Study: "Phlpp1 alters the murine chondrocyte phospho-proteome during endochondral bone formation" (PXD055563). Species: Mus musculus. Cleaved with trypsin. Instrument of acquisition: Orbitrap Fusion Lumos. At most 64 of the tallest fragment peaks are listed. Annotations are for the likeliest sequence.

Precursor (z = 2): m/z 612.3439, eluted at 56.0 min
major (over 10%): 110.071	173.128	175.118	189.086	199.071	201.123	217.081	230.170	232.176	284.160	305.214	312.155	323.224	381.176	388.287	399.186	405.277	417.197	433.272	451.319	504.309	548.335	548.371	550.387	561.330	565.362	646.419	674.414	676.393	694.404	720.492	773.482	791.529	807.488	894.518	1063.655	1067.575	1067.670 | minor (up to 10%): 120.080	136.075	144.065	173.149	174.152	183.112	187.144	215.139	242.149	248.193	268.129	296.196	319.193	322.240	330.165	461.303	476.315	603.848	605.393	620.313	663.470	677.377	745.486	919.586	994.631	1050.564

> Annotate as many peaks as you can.
451.319 y1 +K(tmtpro), 565.362 y2 +N, 694.404 y3 +E, 807.488 y4 +I, 894.518 y5 +S, 504.309 y6^2 +I, 217.081 b2 +DT, 330.165 b3 +I, 417.197 b4 +S, 548.335 y2-17, 676.393 y3-18, 677.377 y3-17, 199.071 b2-18, 312.155 b3-18, 399.186 b4-18, 189.086 a2, 305.214 whole tag

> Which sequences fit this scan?
1. DTISIENK(tmtpro) [99%]